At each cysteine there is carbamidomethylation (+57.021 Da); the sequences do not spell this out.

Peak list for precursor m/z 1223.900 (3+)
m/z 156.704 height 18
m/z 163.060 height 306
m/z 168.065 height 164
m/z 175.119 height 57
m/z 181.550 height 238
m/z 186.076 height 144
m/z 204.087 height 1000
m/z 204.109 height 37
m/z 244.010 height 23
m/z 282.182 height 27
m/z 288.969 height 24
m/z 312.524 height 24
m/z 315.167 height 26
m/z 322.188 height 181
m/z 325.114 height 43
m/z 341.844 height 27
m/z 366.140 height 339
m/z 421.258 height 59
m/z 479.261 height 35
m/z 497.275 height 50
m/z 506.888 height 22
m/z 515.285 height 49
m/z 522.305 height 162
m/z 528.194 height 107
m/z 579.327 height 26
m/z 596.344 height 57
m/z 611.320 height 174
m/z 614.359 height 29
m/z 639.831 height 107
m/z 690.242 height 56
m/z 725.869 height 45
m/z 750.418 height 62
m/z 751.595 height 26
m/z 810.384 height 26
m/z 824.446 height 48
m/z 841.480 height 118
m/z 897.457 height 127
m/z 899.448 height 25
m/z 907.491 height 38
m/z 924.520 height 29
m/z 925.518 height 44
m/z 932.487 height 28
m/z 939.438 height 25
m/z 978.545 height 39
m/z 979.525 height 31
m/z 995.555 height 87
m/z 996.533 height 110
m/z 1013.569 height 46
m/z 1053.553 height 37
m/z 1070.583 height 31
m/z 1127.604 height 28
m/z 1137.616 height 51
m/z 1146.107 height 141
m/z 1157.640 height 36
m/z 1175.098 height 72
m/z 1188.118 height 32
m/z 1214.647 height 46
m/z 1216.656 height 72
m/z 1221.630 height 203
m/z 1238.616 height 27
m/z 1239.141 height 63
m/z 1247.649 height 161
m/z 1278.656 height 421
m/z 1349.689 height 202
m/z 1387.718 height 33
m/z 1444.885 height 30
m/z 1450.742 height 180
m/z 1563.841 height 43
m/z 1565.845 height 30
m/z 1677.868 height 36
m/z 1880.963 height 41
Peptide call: VSINTVN[Glycan:HexNAc2Hex6]LTAGPQVM[Oxidation]EVTVFR (0.90)
Formula: C152H253N29O72S; Bond coverage: 14 of 20; From protein: Transmembrane glycoprotein NMB (Gpnmb, Q99P91); Location: 194-214; Observed mass: 3668.678 Da; Stretches of unproven order: V1-T5, P12-Q13, E16-V17
Ion assignments: 175.119 (y1) | 322.188 (y2) | 421.258 (y3) | 522.305 (y4) | 750.418 (y6) | 897.457 (y7) | 996.533 (y8) | 1221.630 (y10) | 611.320 (y10^2) | 1278.656 (y11) | 639.831 (y11^2) | 1349.689 (y12) | 1450.742 (y13) | 725.869 (y13^2) | 1563.841 (y14) | 1677.868 (y15) | 515.285 (b5) | 614.359 (b6) | 841.480 (b8) | 1013.569 (b10) | 1070.583 (b11) | 1157.640 (y10-CH4SO) | 282.182 (b3-H2O) | 497.275 (b5-H2O) | 596.344 (b6-H2O) | 824.446 (b8-NH3) | 924.520 (b9-H2O) | 995.555 (b10-H2O) | 1053.553 (b11-NH3) | 168.065 (HexNAc-2H2O oxonium) | 186.076 (HexNAc-H2O oxonium) | 204.087 (HexNAc oxonium) | 366.140 (HexHexNAc oxonium) | 528.194 (Hex2HexNAc oxonium) | 1146.107 (Y0^2) | 1247.649 (Y1^2) | 315.167 (int(SIN))

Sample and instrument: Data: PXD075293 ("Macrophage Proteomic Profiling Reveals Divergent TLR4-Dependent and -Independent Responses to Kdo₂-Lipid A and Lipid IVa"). This sample is of Mus musculus origin. Sample details: strain: immortalized bone-marrow-derived macrophages (iBMDM); material: cells; genotype: wild type; treatment: Pam3CSK4 priming then transfected Kdo2-lipid A (double stimulation); time: 6 h priming then 24 h transfection. The digestion used trypsin. Spectra were recorded on LTQ Orbitrap Elite using HCD fragmentation.